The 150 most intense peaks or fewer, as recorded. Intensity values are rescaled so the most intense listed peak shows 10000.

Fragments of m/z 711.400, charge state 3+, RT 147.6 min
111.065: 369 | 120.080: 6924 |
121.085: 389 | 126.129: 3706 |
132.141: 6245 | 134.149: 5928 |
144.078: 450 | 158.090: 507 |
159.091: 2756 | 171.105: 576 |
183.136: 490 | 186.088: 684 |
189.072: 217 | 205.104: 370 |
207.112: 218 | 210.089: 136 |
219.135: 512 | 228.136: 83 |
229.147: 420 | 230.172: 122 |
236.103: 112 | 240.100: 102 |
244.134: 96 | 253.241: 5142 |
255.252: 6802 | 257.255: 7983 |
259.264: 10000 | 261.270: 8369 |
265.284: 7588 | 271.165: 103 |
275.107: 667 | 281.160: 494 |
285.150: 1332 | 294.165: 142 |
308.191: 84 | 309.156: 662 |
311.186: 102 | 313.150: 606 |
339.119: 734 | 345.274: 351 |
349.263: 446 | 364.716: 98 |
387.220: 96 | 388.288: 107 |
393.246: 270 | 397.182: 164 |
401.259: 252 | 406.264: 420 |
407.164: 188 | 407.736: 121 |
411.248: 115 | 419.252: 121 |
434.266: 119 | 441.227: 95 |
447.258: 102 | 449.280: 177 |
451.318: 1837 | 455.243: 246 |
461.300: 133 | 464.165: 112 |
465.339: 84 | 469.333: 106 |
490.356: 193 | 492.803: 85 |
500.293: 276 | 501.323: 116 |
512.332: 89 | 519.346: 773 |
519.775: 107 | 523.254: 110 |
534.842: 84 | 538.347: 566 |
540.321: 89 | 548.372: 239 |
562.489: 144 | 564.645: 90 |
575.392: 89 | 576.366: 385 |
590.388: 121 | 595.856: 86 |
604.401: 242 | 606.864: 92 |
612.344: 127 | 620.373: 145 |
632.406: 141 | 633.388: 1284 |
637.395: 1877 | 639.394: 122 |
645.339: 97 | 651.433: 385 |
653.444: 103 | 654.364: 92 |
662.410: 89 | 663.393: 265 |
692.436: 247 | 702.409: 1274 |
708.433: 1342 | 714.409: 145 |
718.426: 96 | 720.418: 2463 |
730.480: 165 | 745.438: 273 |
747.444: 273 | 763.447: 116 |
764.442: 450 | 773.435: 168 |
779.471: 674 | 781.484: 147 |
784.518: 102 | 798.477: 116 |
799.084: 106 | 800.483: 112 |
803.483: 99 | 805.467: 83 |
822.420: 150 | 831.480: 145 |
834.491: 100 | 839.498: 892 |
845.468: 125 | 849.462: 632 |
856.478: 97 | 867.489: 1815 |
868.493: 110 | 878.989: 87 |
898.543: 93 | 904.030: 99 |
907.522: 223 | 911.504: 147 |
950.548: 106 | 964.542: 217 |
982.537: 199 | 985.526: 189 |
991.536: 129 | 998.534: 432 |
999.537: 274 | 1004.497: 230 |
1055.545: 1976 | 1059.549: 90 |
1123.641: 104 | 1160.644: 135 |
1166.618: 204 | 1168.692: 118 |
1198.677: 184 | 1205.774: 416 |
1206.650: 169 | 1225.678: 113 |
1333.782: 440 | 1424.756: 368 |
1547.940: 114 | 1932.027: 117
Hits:
1) [TMTpro]-TLNSFMGLGQAAWK[TMTpro] (almost certain)
Monoisotopic mass: 2131.1745 Da; Backbone bonds with an ion: 13 of 13
Peak assignments: F immonium (120.080) | F immonium 13C (121.085) | reporter ion (126.129) | reporter ion (132.141) | reporter ion (134.149) | W immonium (159.091) | b1 (406.264) | y1 (451.318) | b2 (519.346) | y2-NH3 (620.373) | b3 (633.388) | y2 (637.395) | b4-H2O (702.409) | y3 (708.433) | b4 (720.418) | y4 (779.471) | b5-H2O (849.462) | b5 (867.489) | b5 13C (868.493) | y5 (907.522) | y6 (964.542) | b6 (998.534) | b6 13C (999.537) | b7 (1055.545) | b11 (1424.756)

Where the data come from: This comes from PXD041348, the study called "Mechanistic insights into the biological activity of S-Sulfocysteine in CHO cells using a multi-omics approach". Sample source (organism): Cricetulus griseus. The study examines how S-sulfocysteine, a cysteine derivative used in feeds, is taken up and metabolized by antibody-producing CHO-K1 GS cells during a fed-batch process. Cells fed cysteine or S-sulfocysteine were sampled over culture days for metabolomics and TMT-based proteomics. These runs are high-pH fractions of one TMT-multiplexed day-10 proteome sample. The sample: run type: fraction series; strain: CHO-K1 GS; material: cells; extract: tryptic peptides, high pH reversed-phase fraction; fraction: fraction 4. The peptides come from proteins digested with trypsin. Source instrument: timsTOF Pro.